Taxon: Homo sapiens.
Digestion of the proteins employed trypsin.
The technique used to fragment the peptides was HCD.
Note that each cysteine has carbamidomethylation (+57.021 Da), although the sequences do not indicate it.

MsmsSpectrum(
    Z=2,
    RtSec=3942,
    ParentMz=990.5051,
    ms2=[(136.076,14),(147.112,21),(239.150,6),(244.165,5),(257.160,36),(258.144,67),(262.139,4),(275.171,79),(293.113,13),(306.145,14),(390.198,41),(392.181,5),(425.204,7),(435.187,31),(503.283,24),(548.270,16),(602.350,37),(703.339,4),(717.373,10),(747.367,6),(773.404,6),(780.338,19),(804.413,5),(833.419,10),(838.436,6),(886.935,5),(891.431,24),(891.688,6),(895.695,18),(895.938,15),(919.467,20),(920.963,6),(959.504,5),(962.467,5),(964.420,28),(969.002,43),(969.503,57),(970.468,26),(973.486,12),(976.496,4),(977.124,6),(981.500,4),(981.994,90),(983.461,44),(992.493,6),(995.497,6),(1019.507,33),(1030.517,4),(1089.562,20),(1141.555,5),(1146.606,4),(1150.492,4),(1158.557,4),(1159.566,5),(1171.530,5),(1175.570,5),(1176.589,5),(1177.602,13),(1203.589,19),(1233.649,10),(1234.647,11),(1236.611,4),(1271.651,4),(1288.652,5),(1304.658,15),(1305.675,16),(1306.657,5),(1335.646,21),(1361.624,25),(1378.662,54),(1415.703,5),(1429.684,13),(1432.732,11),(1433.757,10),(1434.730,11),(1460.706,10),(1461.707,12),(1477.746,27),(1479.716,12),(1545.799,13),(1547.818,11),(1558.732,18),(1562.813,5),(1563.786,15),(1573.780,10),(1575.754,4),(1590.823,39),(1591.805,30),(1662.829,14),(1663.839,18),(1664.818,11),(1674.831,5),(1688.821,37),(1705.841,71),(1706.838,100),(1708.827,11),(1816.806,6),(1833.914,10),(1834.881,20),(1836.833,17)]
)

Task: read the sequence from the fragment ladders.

The precursor ion (m/z 990.5051, charge 2+) has a neutral mass of 1978.996 Da.

Beginning at water plus a proton (19.018), read the y ions from the C-terminus:
y1 147.112: +128.094 = K
y2 275.171: +128.059 = Q
y3 390.198: +115.027 = D
y4 503.283: +113.085 = L/I
y5 602.350: +99.067 = V
y6 717.373: +115.023 = D
y7 804.413: +87.040 = S
y8 891.431: +87.018 = S
y10 1146.606: +255.175 = maybe R + V; order not shown
y11 1233.649: +87.043 = S
y13 1432.732: +199.083 = maybe A + Q; order not shown
y14 1545.799: +113.067 = L/I
End of the y ladder to MH+: 434.20 = residues not identified by this step

b fragments, read from the N-terminus, starting with one proton (1.007):
b 306.145: +305.138 = residues not identified by this step
b 435.187: +129.042 = E
b 548.270: +113.083 = L/I
b 747.367: +199.097 = maybe A + Q; order not shown
b 1089.562: +342.195 = maybe R + W; order not shown
b 1176.589: +87.027 = S
b 1378.662: +202.073 = maybe A + M, or D + S; order not shown
b 1477.746: +99.084 = V
b 1590.823: +113.077 = L/I
b 1705.841: +115.018 = D
b 1833.914: +128.073 = Q
Going from the last b ion to the whole peptide (MH+ minus water): 128.08 = K

Partial sequence: (305.138 Da)EL(199.097 Da)S(255.175 Da)SSDVLDQK. Any L could be I.

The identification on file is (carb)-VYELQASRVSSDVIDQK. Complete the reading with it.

305.138 Da is (carb)-VY, whose residues add up to 305.138.
199.097 Da is QA, whose residues add up to 199.096.
255.175 Da is RV, whose residues add up to 255.170.
Total: 1978.996 Da calculated, 1978.996 Da from the precursor.

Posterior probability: 99%
Ions assigned:
  1706.838 b15 13C
  981.994 parent-NH3²⁺
  275.171 y2
  1705.841 b15
  258.144 y2-NH3
  1378.662 b12
  390.198 y3
  1590.823 b14
  1688.821 b15-NH3
  602.350 y5
  257.160 y2-H2O
  435.187 b3
  1477.746 b13
  1361.624 b12-NH3
  891.431 y8
  503.283 y4
  147.112 y1
  1089.562 b9
  919.467 y16²⁺
  548.270 b4
  1304.658 y12
  306.145 b2
  136.076 immonium Y
  293.113 int YE
  1545.799 y14
  973.486 b8-NH3
  1461.707 b13-NH3 13C
  1234.647 y11 13C
  1432.732 y13
  1233.649 y11
  1460.706 b13-NH3
  1573.780 b14-NH3
  1833.914 b16
  717.373 y6
  747.367 b6
  773.404 y14²⁺
  1176.589 b10
  1415.703 y13-NH3
  1562.813 a14
  1159.566 b10-NH3
  804.413 y7
  1146.606 y10
  981.500 parent-H2O²⁺